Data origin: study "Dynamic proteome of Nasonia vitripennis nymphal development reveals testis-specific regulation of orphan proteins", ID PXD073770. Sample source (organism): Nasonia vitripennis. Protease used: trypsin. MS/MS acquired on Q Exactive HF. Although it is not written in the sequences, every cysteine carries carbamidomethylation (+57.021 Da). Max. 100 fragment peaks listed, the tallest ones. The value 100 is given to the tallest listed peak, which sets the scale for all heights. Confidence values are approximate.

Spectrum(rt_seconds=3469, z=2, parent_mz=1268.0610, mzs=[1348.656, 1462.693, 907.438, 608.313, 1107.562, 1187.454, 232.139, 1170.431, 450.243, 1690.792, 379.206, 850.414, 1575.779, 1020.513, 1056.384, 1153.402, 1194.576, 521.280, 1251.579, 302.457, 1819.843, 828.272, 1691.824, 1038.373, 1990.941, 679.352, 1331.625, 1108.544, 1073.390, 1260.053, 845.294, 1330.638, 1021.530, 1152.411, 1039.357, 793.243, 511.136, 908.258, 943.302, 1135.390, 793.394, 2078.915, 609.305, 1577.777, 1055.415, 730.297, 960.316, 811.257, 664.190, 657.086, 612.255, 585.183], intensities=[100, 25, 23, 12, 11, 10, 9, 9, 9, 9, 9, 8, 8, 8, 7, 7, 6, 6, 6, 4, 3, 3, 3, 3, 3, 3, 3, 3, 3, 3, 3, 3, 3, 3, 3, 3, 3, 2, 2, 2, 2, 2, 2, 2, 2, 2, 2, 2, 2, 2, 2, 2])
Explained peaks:
m/z 232.139: y2 +GR
m/z 379.206: y3 +F
m/z 450.243: y4 +A
m/z 521.280: y5 +A
m/z 608.313: y6 +S
m/z 679.352: y7 +A
m/z 793.394: y8 +N
m/z 850.414: y9 +G
m/z 907.438: y10 +G
m/z 1020.513: y11 +L
m/z 1107.562: y12 +S
m/z 1194.576: y13 +S
m/z 1251.579: y14 +G
m/z 1348.656: y15 +P
m/z 1462.693: y16 +N
m/z 1575.779: y17 +L
m/z 1690.792: y18 +D
m/z 1819.843: y19 +E
m/z 1990.941: y21 +GN
m/z 845.294: b9
m/z 960.316: b10 +D
m/z 1073.390: b11 +L
m/z 1187.454: b12 +N
m/z 1330.638: y15-18
m/z 1331.625: y15-17
m/z 585.183: b7-17
m/z 828.272: b9-17
m/z 943.302: b10-17
m/z 1055.415: b11-18
m/z 1056.384: b11-17
m/z 1170.431: b12-17
Candidates, best first:
#1 GGDNNSGNEDLNPGSSLGGNASAAFGR - 0.99
Chemical formula: C100H155N35O43 | Precursor error: +2.2 ppm | Explained intensity: 85% | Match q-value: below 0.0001 | Organism: Nasonia vitripennis